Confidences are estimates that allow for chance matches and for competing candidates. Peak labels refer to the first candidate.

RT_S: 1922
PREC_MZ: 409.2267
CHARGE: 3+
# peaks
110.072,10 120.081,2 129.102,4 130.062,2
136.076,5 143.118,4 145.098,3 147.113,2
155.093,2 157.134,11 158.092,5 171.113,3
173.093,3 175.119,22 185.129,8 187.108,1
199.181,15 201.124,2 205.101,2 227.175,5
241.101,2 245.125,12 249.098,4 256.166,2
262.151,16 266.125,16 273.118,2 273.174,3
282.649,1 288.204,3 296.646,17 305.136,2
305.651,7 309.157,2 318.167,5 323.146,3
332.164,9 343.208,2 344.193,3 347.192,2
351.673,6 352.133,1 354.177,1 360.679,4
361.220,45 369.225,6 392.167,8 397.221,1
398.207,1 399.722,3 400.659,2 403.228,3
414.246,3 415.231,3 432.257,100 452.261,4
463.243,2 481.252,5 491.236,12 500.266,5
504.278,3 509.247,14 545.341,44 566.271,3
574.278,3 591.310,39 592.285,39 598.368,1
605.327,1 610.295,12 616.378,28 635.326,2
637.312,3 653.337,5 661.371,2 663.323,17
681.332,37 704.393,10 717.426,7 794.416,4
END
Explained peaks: 175.119 [y1 +R]; 262.151 [y2 +S]; 361.220 [y3 +V]; 432.257 [y4 +A]; 545.341 [y5 +L]; 273.174 [y5++]; 616.378 [y6 +A]; 717.426 [y7 +T]; 266.125 [b2 +HQ]; 323.146 [b3 +G]; 509.247 [b5 +SV]; 610.295 [b6 +T]; 305.651 [b6++]; 681.332 [b7 +A]; 794.416 [b8 +L]; 158.092 [y1-NH3]; 245.125 [y2-NH3]; 343.208 [y3-H2O]; 344.193 [y3-NH3]; 414.246 [y4-H2O]; 415.231 [y4-NH3]; 598.368 [y6-H2O]; 249.098 [b2-NH3]; 305.136 [b3-H2O]; 392.167 [b4-H2O]; 491.236 [b5-H2O]; 592.285 [b6-H2O]; 296.646 [b6-H2O++]; 663.323 [b7-H2O]; 332.164 [b7-H2O++]; 481.252 [a5]; 653.337 [a7]; 143.118 [int. AV-CO]; 145.098 [int. TA-CO]; 157.134 [int. AL-CO]; 171.113 [int. AV]; 173.093 [int. TA]; 185.129 [int. AL]; 187.108 [int. SV]; 201.124 [int. VT]; 256.166 [int. ALA]; 273.118 [int. QGS]; 110.072 [immonium H]
What it could be: {"HQGSVTALAVSR": "firm"}
Mods: none; Intensity explained: 78%; Protein: E3 ubiquitin-protein ligase TRAF7 (TRAF7, Q6Q0C0); Position in protein: 642-653; Order taken from the database: H1-Q2, S4-V5

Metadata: The analysed material came from Homo sapiens. Protease: trypsin. Fragmentation mode: HCD.